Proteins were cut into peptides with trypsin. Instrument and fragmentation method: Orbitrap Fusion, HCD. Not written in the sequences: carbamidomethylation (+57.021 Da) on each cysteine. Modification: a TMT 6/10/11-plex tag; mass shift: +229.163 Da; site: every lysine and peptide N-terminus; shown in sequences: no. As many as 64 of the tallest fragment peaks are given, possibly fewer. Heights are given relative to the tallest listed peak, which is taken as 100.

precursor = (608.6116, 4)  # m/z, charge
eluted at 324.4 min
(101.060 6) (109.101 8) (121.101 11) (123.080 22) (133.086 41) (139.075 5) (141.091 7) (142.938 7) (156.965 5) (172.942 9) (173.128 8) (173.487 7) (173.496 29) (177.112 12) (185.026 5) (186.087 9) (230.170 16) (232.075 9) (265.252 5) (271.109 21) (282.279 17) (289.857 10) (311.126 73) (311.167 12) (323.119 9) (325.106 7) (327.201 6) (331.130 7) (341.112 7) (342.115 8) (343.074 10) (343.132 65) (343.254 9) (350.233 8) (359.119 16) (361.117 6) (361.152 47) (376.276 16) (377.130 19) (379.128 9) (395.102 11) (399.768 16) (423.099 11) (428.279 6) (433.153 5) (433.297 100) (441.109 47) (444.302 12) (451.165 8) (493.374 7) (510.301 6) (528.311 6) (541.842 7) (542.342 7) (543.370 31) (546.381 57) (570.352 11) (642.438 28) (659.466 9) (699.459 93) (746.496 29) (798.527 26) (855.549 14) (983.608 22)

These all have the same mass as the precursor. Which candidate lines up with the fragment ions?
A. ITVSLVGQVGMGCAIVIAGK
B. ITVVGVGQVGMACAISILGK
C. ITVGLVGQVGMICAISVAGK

B. Matches (b and y ions) = 5 for A, 13 for B and 5 for C.

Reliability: 99%
Assigned peaks: y(2)+ = 433.297; b(5)+ = 699.459; y(3)+ = 546.381; b(3)+ = 543.370; y(5)+ = 746.496; b(4)+ = 642.438; b(6)+ = 798.527; b(8)+ = 983.608; intact tag = 230.170; y(1)+ = 376.276; b(7)+ = 855.549; b(2)+ = 444.302; y(4)+ = 659.466; b(1)+ = 343.254